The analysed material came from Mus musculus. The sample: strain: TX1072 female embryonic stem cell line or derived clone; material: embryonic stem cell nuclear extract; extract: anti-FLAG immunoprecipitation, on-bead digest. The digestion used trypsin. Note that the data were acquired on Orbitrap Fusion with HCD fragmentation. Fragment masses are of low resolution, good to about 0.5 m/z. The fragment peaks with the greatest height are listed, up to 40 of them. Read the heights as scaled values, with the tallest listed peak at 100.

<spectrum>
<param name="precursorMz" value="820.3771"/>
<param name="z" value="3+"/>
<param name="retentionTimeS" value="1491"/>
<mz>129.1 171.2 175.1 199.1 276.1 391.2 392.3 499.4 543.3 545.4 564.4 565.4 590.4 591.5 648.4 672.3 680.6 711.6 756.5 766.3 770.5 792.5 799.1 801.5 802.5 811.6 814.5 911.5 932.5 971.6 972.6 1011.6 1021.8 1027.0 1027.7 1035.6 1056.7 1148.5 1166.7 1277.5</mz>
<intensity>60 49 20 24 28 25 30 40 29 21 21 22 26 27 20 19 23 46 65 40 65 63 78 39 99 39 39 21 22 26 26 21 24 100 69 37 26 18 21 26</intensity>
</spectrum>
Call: KGWSESEQSEEFGGGIATM(+15.99)ERK
Est. probability: 60%
Precursor neutral mass: 2458.109 Da
Matched peaks: 129.1 -> y1-H2O | 814.5 -> p-H2O+++ | 1035.6 -> y10 | 1277.5 -> b11 | 680.6 -> y5 | 932.5 -> b8 | 1148.5 -> b10